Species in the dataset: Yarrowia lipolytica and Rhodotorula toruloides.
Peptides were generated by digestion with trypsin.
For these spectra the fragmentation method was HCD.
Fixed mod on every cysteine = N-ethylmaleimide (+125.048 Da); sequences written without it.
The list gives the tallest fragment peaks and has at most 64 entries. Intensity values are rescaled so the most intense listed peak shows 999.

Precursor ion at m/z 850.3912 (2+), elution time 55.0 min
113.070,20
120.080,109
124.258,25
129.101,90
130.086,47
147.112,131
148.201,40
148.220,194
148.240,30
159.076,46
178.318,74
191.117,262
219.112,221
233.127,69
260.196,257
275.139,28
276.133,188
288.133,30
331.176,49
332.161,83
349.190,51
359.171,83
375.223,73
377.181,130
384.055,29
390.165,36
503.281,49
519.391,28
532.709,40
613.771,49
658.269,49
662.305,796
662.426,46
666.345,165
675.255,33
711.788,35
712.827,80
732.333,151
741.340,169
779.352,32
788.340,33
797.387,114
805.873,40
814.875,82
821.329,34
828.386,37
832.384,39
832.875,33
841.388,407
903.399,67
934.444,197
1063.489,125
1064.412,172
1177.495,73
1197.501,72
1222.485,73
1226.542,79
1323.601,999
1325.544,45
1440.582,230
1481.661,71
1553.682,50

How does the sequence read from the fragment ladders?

The uncharged mass of the precursor at m/z 850.3912 (2+) is 1698.768 Da.

With water plus a proton (19.018) as the starting point, the y ladder from the C-terminus reads:
y1 147.112: +128.094 = K
y2 260.196: +113.084 = L/I
y3 375.223: +115.027 = D
y4 503.281: +128.058 = Q
y5 666.345: +163.064 = Y
y6 797.387: +131.042 = M
y7 934.444: +137.057 = H
y8 1063.489: +129.045 = E
y9 1226.542: +163.053 = Y
y10 1323.601: +97.059 = P
y12 1481.661: +158.060 = a gap consistent with A + S, or G + T
From the end of the y ladder to the whole peptide (MH+): 218.11 = a gap consistent with A + F

b series | from N-terminus | start H+ (1.007):
b2 219.112: +218.105 = a gap consistent with A + F
b3 276.133: +57.021 = G
b4 377.181: +101.048 = T
b? 903.399: +526.218 = an open gap
b? 1197.501: +294.102 = a gap consistent with F + M(+15.99), or M + Y
b? 1325.544: +128.043 = Q
b? 1440.582: +115.038 = D
b? 1553.682: +113.100 = L/I
The gap from the last b ion to the whole peptide (MH+, less water) is 128.08, which corresponds to K

These steps get as far as [218.105]GTPYEHMYQDLK, leaving the gaps open. I and L are not distinguished.

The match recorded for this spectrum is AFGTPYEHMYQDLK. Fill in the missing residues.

AF weighs 218.106, for the gap of 218.105.
The whole peptide comes to 1698.771 Da, against 1698.768 measured.

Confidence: 99%
Ion assignments: [(120.080, "immonium F"), (129.101, "y1-H2O+"), (130.086, "y1-NH3+"), (147.112, "y1+"), (159.076, "int(GT)"), (191.117, "a2+"), (219.112, "b2+"), (260.196, "y2+"), (276.133, "b3+"), (359.171, "b4-H2O+"), (375.223, "y3+"), (377.181, "b4+"), (390.165, "int(PYE)"), (503.281, "y4+"), (613.771, "y9++"), (658.269, "int(PYEHM)"), (662.305, "y10++"), (666.345, "y5+"), (711.788, "b12-H2O++"), (712.827, "y11++"), (732.333, "y12-H2O++"), (741.340, "y12++"), (797.387, "y6+"), (805.873, "y13-H2O++"), (814.875, "y13++"), (821.329, "int(PYEHMY)"), (841.388, "precursor-H2O++"), (903.399, "b8+"), (934.444, "y7+"), (1063.489, "y8+"), (1197.501, "b10+"), (1226.542, "y9+"), (1323.601, "y10+"), (1325.544, "b11+"), (1440.582, "b12+"), (1481.661, "y12+"), (1553.682, "b13+")]